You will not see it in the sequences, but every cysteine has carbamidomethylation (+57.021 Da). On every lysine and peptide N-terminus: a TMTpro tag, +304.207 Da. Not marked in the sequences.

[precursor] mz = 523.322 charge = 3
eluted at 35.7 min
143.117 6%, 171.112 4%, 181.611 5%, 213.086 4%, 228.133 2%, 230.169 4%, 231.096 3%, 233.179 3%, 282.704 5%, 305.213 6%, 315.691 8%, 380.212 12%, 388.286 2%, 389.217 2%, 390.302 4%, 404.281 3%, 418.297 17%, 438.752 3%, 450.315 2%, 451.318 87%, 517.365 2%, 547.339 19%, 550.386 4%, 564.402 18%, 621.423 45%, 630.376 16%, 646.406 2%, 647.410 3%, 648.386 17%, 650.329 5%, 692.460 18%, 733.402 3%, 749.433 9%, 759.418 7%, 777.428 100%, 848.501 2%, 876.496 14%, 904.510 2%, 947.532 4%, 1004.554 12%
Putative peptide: IETEVAGLK
Assignment confidence: high
Mods: only the fixed ones
Theoretical neutral mass: 1566.9478 Da
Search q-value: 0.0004
Source protein: Mitochondrial calcium uniporter regulator 1 (MCUR1, Q96AQ8)
Residues: 318-326
Observed mass: 1566.944 Da
Residues the ladder does not order: none
Annotated peaks:
143.117 6% <VA-28 internal>, 171.112 4% <VA internal>, 181.611 5% <?>, 213.086 4% <ET-18 internal>, 228.133 2% <VAG internal>, 230.169 4% <?>, 231.096 3% <ET internal>, 233.179 3% <?>, 282.704 5% <y2^2>, 305.213 6% <tag ion>, 315.691 8% <?>, 380.212 12% <?>, 388.286 2% <?>, 389.217 2% <?>, 390.302 4% <a1>, 404.281 3% <?>, 418.297 17% <b1>, 438.752 3% <?>, 450.315 2% <?>, 451.318 87% <y1>, 517.365 2% <?>, 547.339 19% <b2>, 550.386 4% <?>, 564.402 18% <y2>, 621.423 45% <y3>, 630.376 16% <b3-18>, 646.406 2% <?>, 647.410 3% <?>, 648.386 17% <b3>, 650.329 5% <?>, 692.460 18% <y4>, 733.402 3% <?>, 749.433 9% <a4>, 759.418 7% <b4-18>, 777.428 100% <b4>, 848.501 2% <a5>, 876.496 14% <b5>, 904.510 2% <?>, 947.532 4% <b6>, 1004.554 12% <b7>

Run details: Species: Homo sapiens. Sample conditions: material: Merkel cell carcinoma cells. Enzyme used for proteolysis: trypsin. The fragmentation method was HCD, and the measurements were made on Orbitrap Eclipse.